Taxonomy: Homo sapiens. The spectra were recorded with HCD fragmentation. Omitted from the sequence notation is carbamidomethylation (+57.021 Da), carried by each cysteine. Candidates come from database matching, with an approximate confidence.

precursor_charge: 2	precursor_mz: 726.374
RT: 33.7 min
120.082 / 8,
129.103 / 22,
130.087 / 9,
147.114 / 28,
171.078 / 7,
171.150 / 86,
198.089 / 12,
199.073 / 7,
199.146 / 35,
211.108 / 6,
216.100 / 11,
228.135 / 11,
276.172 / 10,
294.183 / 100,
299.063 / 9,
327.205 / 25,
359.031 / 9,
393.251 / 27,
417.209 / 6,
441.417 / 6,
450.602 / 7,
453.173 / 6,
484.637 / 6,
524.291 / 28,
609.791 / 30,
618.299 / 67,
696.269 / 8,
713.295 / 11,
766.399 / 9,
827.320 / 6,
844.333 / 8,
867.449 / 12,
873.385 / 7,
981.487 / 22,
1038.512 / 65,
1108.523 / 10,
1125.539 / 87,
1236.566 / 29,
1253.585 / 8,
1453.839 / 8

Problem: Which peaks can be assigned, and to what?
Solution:
mz,ion
147.114,y1
294.183,y2
393.251,y3
524.291,y4
766.399,y6
867.449,y7
981.487,y8
1038.512,y9
1125.539,y10
1253.585,y11
199.146,b2
327.205,b3
129.103,y1-H2O
130.087,y1-NH3
276.172,y2-H2O
1108.523,y10-NH3
1236.566,y11-NH3
618.299,y11-H2O++
171.150,a2
198.089,int(QS-H2O)
216.100,int(QS)
228.135,int(VQ)
120.082,imm. F

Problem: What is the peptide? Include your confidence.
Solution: VVQSGNTNQMVFK
Estimated confidence: almost certain

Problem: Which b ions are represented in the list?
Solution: b2 and b3.